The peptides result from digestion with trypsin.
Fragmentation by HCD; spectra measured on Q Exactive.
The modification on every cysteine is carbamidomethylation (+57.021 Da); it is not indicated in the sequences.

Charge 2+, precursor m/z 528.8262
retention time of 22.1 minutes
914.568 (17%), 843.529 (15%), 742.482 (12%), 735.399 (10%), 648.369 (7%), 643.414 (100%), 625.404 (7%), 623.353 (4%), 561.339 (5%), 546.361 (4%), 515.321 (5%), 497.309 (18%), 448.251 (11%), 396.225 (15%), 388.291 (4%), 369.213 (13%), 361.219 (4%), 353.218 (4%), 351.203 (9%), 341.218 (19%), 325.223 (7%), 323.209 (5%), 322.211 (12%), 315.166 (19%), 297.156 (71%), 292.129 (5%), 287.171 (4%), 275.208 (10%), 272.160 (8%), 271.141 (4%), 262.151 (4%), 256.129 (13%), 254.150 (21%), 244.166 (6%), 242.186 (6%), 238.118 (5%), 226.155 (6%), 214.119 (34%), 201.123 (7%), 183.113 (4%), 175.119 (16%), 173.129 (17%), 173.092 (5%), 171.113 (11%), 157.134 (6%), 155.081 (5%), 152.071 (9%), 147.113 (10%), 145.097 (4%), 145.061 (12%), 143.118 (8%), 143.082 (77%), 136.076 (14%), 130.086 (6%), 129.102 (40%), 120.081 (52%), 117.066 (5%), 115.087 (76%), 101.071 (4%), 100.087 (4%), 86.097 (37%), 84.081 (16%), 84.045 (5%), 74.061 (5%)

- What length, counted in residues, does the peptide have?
  The peptide is 10 residues long.

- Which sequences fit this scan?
    [Carbamyl]-VATVPGTLKK: high, 90%

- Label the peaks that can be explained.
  [(74.06, "Imm-T"), (84.08, "Imm-K-17"), (86.10, "Imm-L/I"), (115.09, "a(1)"), (129.10, "y(1)-18"), (130.09, "y(1)-17"), (143.08, "b(1)"), (145.10, "internal-AT-28"), (147.11, "y(1)"), (155.08, "internal-PG"), (173.09, "internal-AT"), (173.13, "internal-TV-28"), (183.11, "internal-TV-18"), (201.12, "internal-TV"), (214.12, "b(2)"), (238.12, "internal-PGT-18"), (242.19, "internal-LK"), (254.15, "internal-VPG"), (256.13, "internal-PGT"), (272.16, "internal-ATV"), (275.21, "y(2)"), (287.17, "a(3)"), (297.16, "b(3)-18"), (315.17, "b(3)"), (322.21, "y(6)^2"), (369.21, "internal-ATVP"), (388.29, "y(3)"), (396.23, "b(4)-18"), (497.31, "internal-PGTLK"), (546.36, "y(5)"), (625.40, "y(6)-18"), (643.41, "y(6)"), (742.48, "y(7)"), (843.53, "y(8)"), (914.57, "y(9)")]

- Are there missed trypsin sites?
  1; cleavage was missed after K9.

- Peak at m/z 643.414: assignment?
  The peak at m/z 643.414 is y(6): the last 6 residues (PGTLKK), charge 1+.